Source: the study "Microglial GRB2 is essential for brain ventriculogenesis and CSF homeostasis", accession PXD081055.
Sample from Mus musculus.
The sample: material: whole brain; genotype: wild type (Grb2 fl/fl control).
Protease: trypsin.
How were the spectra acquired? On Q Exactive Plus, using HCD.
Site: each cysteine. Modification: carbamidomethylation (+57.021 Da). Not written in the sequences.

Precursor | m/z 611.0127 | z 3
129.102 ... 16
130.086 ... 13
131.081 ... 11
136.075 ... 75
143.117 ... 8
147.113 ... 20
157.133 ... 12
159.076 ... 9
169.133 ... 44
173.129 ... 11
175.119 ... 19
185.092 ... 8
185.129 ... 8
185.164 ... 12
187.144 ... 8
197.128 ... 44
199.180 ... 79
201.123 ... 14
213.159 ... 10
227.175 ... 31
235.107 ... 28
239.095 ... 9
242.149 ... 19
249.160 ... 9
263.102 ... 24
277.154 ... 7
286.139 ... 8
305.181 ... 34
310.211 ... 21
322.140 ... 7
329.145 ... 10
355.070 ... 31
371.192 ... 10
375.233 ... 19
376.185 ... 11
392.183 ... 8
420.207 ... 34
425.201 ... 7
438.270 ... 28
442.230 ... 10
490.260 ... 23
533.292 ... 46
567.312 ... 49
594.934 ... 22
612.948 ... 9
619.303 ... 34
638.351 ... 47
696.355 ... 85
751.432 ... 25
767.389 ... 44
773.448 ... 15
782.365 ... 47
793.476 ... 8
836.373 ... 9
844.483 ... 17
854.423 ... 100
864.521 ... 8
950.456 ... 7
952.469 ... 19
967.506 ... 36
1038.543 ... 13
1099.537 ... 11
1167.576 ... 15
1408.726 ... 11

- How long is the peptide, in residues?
  Residues: 17.

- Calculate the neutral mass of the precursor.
  (m/z − 1.00728) × 3 = 1830.016 Da.

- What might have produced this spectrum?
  {"LLPVLQEALSAYLDSAK": "99%"}

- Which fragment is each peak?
  y(1) 147.11, y(3) 305.18, y(4) 420.21, y(5) 533.29, y(6) 696.36, y(7) 767.39, y(8) 854.42, y(9) 967.51, y(10) 1038.54, y(11) 1167.58, y(13) 1408.73, b(2) 227.18, b(7) 793.48, b(8) 864.52, y(1)-H2O 129.10, y(1)-NH3 130.09, y(2)-NH3 201.12, a(2) 199.18, int(SA-CO) 131.08, int(AL-CO) 157.13, int(SA) 159.08, int(PV-CO) 169.13, int(AL) 185.13, int(VL-CO) 185.16, int(PV) 197.13, int(VL) 213.16, int(AY) 235.11, int(LQ) 242.15, int(YL-CO) 249.16, int(YL) 277.15, int(LPV) 310.21, int(SAY) 322.14, int(QEA) 329.15, int(LQE) 371.19, int(YLD) 392.18, int(PVLQ) 438.27, int(LQEA) 442.23, int(PVLQE) 567.31, int(PVLQEA) 638.35, Y immonium 136.08

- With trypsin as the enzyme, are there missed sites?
  No.

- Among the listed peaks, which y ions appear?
  y1, y3, y4, y5, y6, y7, y8, y9, y10, y11 and y13.